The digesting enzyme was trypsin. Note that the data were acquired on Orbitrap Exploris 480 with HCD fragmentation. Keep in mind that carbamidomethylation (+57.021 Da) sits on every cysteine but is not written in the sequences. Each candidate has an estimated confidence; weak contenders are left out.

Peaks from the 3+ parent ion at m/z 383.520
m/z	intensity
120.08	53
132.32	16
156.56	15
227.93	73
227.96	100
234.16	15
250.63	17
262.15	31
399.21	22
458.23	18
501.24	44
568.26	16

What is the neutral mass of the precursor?
M = (m/z − 1.00728) × 3 = 1147.538 Da.

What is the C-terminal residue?
R (arginine).

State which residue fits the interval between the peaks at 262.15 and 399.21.
The residue mass of histidine (H) is 137.06, which matches the gap of 137.06.

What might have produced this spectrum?
1. FSREETHSR | 0.99

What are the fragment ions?
imm F at 120.08; y4++ at 250.63; y2 at 262.15; y3 at 399.21; y8++ at 501.24

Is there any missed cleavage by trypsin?
1 left uncut: after R3.

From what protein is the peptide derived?
Raftlin (Rftn1, A0AAX6RSZ5, Heterocephalus glaber), residues 446 to 454; it is shared, with other genes numbering 1.

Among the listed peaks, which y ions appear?
y2, y3, y4 and y8.